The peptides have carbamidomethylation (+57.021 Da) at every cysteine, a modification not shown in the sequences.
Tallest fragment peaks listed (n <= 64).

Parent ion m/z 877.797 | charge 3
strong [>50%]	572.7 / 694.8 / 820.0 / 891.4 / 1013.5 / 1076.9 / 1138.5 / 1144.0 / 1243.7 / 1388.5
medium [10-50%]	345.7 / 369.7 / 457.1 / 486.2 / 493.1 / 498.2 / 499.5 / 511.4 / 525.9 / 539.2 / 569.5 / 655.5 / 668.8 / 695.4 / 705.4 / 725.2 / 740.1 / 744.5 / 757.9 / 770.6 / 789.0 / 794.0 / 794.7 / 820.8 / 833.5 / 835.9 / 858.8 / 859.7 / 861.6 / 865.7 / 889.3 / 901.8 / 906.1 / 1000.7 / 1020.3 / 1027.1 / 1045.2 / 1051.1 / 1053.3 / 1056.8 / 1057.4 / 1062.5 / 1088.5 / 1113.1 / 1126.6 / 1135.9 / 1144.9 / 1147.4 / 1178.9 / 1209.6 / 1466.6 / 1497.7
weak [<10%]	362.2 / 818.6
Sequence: EILYSPAN[Deamidated]GVVVPVSDVADPVFSQK (85%); other (15%)
Modified residues: deamidation on N8 | Molecular formula: C120H187N27O39 | Monoisotopic mass: 2630.3479 Da | Intensity explained: 31% | Bonds covered: 12 of 24 | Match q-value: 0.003 | Species: Trichococcus patagoniensis | Neutral mass: 2630.369 Da | Order not shown by the fragments: E1-L3, P6-N8, G9-V10, P13-V17, A18-D19, P20-V21, Q24-K25
Peaks accounted for: 362.2 = y3+, 705.4 = y6+, 891.4 = y8+, 1388.5 = y13+, 694.8 = y13++, 744.5 = y14++, 794.0 = y15++, 1013.5 = y20++, 1057.4 = y21++, 1138.5 = y22++, 889.3 = b8+, 1062.5 = b21++, 1135.9 = b22++, 1178.9 = b23++, 1088.5 = y10-NH3+, 1053.3 = b21-H2O++, 1126.6 = b11-H2O+ or b22-H2O++

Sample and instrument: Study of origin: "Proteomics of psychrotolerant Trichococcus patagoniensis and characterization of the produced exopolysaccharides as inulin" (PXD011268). Taxonomy: Trichococcus patagoniensis. Proteolytic enzyme: trypsin. The instrument in this experiment was LTQ Orbitrap; ions were fragmented by CID. Expect fragment mass errors of up to 0.5 m/z.